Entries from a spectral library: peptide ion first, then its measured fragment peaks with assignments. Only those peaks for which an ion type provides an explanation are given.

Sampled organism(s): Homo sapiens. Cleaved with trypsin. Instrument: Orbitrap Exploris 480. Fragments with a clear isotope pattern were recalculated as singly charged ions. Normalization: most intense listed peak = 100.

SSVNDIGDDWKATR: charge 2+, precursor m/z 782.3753
(147.0762 7) [a2]
(157.0607 6) [b2-H2O]
(175.0713 14) [b2]
(214.1190 5) [int VN]
(230.0771 12) [int ND]
(256.1289 18) [b3-H2O]
(274.1405 4) [b3]
(329.1456 12) [int VND]
(343.1611 6) [int NDI]
(347.2029 16) [y3]
(475.2959 6) [y4]
(485.1978 5) [b5-H2O]
(503.2083 13) [b5]
(637.2911 5) [y11-NH3++]
(661.3759 20) [y5]
(773.3706 6) [parent-H2O++]
(776.4020 16) [y6]
(891.4269 12) [y7]
(948.4484 100) [y8]
(1061.5344 40) [y9]
(1176.5620 17) [y10]
(1290.6117 21) [y11]
(1563.7354 30) [parent]
Match confidence: almost certain, 99%